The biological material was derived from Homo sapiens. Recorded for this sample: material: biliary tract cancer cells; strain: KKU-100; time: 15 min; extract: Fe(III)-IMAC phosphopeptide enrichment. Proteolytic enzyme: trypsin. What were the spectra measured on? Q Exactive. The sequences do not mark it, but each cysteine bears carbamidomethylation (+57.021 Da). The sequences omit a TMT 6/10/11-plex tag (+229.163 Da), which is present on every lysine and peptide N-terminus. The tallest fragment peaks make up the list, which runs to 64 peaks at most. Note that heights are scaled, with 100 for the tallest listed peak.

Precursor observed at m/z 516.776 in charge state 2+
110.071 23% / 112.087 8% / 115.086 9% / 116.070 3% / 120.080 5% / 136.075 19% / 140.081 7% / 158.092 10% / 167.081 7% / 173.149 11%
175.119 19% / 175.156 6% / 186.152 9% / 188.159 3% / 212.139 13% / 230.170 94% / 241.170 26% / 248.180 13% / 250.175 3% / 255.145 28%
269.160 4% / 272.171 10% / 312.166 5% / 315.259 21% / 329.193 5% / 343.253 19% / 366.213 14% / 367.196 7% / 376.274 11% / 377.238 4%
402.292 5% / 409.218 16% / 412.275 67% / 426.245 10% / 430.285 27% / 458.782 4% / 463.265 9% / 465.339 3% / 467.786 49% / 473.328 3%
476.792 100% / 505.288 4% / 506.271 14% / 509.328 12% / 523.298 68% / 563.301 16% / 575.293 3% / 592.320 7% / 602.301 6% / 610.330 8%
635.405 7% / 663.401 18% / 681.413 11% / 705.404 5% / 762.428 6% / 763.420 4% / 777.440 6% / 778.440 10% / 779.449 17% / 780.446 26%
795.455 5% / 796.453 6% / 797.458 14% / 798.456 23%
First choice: LS[+79.9663]PPGPR
Reliability: 0.50
Other candidates: IS[+79.9663]PPGPR (confidence 0.50)
Precursor neutral mass: 1031.537 Da
Assignments for the leading candidate: [(230.170, "intact tag"), (523.298, "y5"), (412.275, "b2-H3PO4"), (467.786, "p-H3PO4++"), (255.145, "y2-NH3"), (315.259, "a1"), (175.119, "y1"), (343.253, "b1"), (663.401, "b5-H3PO4"), (409.218, "y4-NH3"), (506.271, "y5-NH3"), (509.328, "b3-H3PO4"), (426.245, "y4"), (272.171, "y2"), (158.092, "y1-NH3"), (112.087, "imm R-NH3"), (592.320, "y6-H3PO4"), (312.166, "y3-NH3"), (329.193, "y3")]